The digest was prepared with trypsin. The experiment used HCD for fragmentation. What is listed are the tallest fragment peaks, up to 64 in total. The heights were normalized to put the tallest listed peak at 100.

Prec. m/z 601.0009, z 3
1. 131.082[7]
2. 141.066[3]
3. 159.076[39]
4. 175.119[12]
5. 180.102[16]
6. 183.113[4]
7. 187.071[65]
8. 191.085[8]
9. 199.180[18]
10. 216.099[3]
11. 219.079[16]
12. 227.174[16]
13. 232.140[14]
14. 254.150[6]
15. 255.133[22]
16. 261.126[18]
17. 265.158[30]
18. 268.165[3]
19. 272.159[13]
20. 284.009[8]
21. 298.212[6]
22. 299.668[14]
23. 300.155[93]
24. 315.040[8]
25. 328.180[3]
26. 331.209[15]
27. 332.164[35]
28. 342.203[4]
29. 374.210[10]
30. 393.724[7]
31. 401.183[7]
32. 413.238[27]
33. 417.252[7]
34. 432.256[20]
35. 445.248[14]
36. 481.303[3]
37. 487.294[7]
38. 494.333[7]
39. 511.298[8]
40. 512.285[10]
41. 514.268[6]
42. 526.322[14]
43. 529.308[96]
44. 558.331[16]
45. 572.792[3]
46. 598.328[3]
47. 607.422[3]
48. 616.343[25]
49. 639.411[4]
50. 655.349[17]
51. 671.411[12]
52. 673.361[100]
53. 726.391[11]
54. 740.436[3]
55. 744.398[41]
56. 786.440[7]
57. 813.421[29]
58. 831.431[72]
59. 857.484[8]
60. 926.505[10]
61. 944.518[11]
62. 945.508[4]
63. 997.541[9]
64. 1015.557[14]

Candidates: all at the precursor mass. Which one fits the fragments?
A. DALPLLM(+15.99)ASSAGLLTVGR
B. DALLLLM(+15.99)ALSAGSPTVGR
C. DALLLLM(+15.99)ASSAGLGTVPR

Chosen: B (DALLLLM(+15.99)ALSAGSPTVGR). The b and y ions that match come to 6 for A, 19 for B and 12 for C.

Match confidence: very strong
Peaks accounted for: y1 175.119 | y2 232.140 | y3 331.209 | y4 432.256 | y5 529.308 | y5^2+ 265.158 | y6 616.343 | y7 673.361 | y8 744.398 | y9 831.431 | y10 944.518 | y11 1015.557 | b2 187.071 | b3 300.155 | b4 413.238 | b5 526.322 | b6 639.411 | b7 786.440 | b8 857.484 | y5-H2O 511.298 | y5-NH3 512.285 | y6-H2O 598.328 | y6-H2O^2+ 299.668 | y7-H2O 655.349 | y7-H2O^2+ 328.180 | y8-H2O 726.391 | y9-H2O 813.421 | y10-H2O 926.505 | y11-H2O 997.541 | y12-H2O^2+ 572.792 | a2 159.076 | a3 272.159 | int(M(+15.99)A-CO) 191.085 | int(LL-CO) 199.180 | int(SAG) 216.099 | int(M(+15.99)A) 219.079 | int(LL) 227.174 | int(LM(+15.99)) 261.126 | int(ALL) 298.212 | int(LM(+15.99)A) 332.164 | int(LLM(+15.99)) 374.210 | int(LLM(+15.99)A) 445.248 | int(LLLM(+15.99)) 487.294